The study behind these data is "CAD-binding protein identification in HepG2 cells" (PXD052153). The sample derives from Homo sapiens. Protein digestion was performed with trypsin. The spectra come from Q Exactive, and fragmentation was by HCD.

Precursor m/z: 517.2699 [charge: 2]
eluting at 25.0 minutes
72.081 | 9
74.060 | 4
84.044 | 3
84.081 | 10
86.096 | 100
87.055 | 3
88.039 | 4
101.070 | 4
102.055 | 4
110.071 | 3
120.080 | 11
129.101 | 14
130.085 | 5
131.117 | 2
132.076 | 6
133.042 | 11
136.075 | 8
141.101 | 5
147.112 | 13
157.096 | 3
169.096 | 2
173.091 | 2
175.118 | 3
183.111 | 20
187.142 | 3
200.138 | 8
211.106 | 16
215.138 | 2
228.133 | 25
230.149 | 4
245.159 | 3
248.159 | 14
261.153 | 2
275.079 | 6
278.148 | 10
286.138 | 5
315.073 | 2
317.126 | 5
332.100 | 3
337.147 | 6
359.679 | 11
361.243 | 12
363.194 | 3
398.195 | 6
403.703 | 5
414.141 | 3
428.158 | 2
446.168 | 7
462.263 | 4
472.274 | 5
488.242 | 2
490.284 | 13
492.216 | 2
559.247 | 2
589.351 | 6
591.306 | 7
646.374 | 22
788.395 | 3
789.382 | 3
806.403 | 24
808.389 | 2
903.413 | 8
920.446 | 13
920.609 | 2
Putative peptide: LNC(cam)GVELTK
Probability correct: 99%
Formula: C43H76N12O15S
Precursor error: -2.1 ppm
Explained intensity: 74%
Protein match: Multifunctional protein CAD (CAD, P27708)
Protein's organism: Homo sapiens
Specificity: one end was not made by the enzyme
Order not fixed by the main ion series: none
Matched peaks:
72.081  imm V
74.060  imm T
84.044  imm E-H2O
84.081  imm K-NH3
86.096  imm L/I
87.055  imm N
102.055  imm E
129.101  y1-H2O
130.085  y1-NH3
133.042  imm C(cam)
147.112  y1
157.096  internal GV
187.142  internal LT-CO
200.138  a2
211.106  b2-NH3
215.138  internal LT
228.133  b2
230.149  y2-H2O
248.159  y2
275.079  internal NC(cam)
286.138  internal GVE
317.126  internal C(cam)GV
332.100  internal NC(cam)G
361.243  y3
403.703  y7++
428.158  b4-NH3
446.168  internal C(cam)GVE
472.274  y4-H2O
490.284  y4
589.351  y5
646.374  y6
788.395  y7-H2O
789.382  y7-NH3
806.403  y7
903.413  y8-NH3
920.446  y8